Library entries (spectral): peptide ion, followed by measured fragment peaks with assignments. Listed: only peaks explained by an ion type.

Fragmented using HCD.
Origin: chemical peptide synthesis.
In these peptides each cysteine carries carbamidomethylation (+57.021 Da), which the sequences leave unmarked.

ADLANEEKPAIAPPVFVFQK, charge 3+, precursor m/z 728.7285
481.278 = 100% (y_8++), 961.550 = 43% (y_8), 1223.626 = 29% (b_12),
864.497 = 17% (y_7), 612.318 = 14% (b_12++), 907.495 = 14% (y_16++),
516.797 = 11% (y_9++), 943.015 = 10% (y_17++), 1152.587 = 8% (b_11),
300.155 = 7% (b_3), 1032.587 = 6% (y_9), 576.798 = 6% (b_11++),
371.193 = 5% (b_4), 1039.502 = 5% (b_10), 603.804 = 5% (b_12-NH3++),
660.846 = 4% (b_13++), 785.955 = 4% (y_14++), 743.323 = 3% (b_7),
520.254 = 3% (b_10++), 485.231 = 3% (b_5), 614.275 = 3% (b_6),
169.097 = 3% (PA internal), 1206.595 = 2% (b_12-NH3), 129.102 = 2% (y_1-H2O),
657.384 = 2% (y_12++), 603.310 = 2% (b_12-H2O++), 568.290 = 2% (b_11-NH3++),
410.275 = 2% (KPAI internal), 721.430 = 2% (y_13++), 726.298 = 2% (b_7-NH3)
ID confidence: 99%

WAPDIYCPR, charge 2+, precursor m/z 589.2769
460.719 = 100% (y_7++), 920.430 = 33% (y_7), 258.124 = 15% (b_2),
580.760 = 9% (parent-NH3++), 230.129 = 6% (a_2), 595.264 = 4% (y_4),
185.090 = 3% (PD-CO internal), 496.238 = 3% (y_8++), 708.347 = 3% (y_5),
823.374 = 2% (y_6), 213.085 = 2% (PD internal), 888.381 = 2% (b_7-H2O),
583.279 = 2% (b_5), 991.467 = 2% (y_8), 159.091 = 2% (W immonium),
432.200 = 2% (y_3), 272.170 = 2% (y_2)
ID confidence: 99%

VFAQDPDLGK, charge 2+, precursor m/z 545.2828
843.421 = 100% (y_8), 219.149 = 59% (a_2), 247.144 = 51% (b_2),
529.298 = 23% (y_5), 772.384 = 22% (y_7), 495.748 = 20% (y_9++),
644.325 = 18% (y_6), 990.489 = 13% (y_9), 120.081 = 12% (F immonium),
318.181 = 12% (b_3), 422.214 = 10% (y_8++), 561.267 = 5% (b_5),
317.218 = 5% (y_3), 755.358 = 5% (y_7-NH3), 204.134 = 5% (y_2),
446.240 = 3% (b_4), 200.103 = 3% (AQ internal), 219.113 = 3% (FA internal),
315.130 = 3% (AQD internal), 386.696 = 3% (y_7++), 886.432 = 2% (b_8),
536.280 = 2% (parent-H2O++), 826.392 = 2% (y_8-NH3), 754.371 = 2% (y_7-H2O),
347.172 = 2% (FAQ internal), 536.775 = 2% (parent-NH3++), 462.199 = 1% (FAQD internal),
487.233 = 1% (y_9-NH3++), 413.700 = 1% (y_8-NH3++), 191.117 = 1% (FA-CO internal)
ID confidence: 99%

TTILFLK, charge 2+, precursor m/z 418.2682
633.434 = 100% (y_5), 175.108 = 42% (a_2), 520.350 = 42% (y_4),
203.103 = 40% (b_2), 734.481 = 23% (y_6), 130.086 = 20% (y_1-NH3),
407.265 = 18% (y_3), 409.263 = 11% (parent-H2O++), 260.197 = 11% (y_2),
374.244 = 11% (ILF internal), 147.113 = 10% (y_1), 298.176 = 9% (b_3-H2O),
185.092 = 7% (b_2-H2O), 120.081 = 6% (F immonium), 187.144 = 5% (TI-CO internal),
129.102 = 4% (y_1-H2O), 367.744 = 4% (y_6++), 215.139 = 4% (TI internal),
227.175 = 4% (IL internal), 261.160 = 3% (LF internal), 317.220 = 3% (y_5++),
316.186 = 2% (b_3), 199.180 = 2% (IL-CO internal), 487.329 = 2% (ILFL internal),
716.471 = 2% (y_6-H2O), 233.165 = 2% (LF-CO internal), 242.186 = 1% (y_2-H2O)
ID confidence: 99%